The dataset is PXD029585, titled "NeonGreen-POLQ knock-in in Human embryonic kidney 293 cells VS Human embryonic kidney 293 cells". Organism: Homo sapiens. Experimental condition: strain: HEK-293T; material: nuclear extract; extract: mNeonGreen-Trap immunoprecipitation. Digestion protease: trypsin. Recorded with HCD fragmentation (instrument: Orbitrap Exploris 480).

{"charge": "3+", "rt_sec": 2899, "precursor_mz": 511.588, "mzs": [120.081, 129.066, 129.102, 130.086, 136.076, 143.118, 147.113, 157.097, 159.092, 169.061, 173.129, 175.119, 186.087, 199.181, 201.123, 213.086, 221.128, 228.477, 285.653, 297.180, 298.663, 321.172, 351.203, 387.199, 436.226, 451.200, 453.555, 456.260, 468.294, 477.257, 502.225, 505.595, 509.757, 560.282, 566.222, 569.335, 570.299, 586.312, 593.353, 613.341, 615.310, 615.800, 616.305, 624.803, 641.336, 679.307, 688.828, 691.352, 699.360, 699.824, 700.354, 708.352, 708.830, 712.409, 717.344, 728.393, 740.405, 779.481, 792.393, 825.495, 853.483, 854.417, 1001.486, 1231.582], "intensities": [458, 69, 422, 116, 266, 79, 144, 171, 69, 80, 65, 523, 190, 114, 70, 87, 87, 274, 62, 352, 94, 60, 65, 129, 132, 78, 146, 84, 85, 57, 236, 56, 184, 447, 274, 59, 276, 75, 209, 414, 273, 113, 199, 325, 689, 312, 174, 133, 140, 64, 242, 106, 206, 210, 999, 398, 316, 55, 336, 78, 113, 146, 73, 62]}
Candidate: VGQETFYDVYRR, probability 99%
Chemical formula: C69H101N19O21
Backbone bonds with an ion: 8 of 11
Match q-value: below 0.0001
From protein: Ubiquinol-cytochrome c reductase complex assembly factor 5 (UQCC5, Q8WVI0)
Residues: 45-56
Peaks accounted for: 717.344 (y11^2) | 175.119 (y1) | 120.081 (imm F) | 560.282 (y8^2) | 129.102 (a2) | 297.180 (y4^2) | 624.803 (y9^2) | 136.076 (imm Y) | 593.353 (y4) | 708.830 (y11-NH3^2) | 186.087 (internal GQ) | 509.757 (y7^2) | 688.828 (y10^2) | 157.097 (b2) | 854.417 (y6-NH3) | 691.352 (y5-NH3) | 436.226 (y6^2) | 615.800 (y9-H2O^2) | 1001.486 (y7-NH3) | 1231.582 (y9-NH3) | 477.257 (y3-NH3)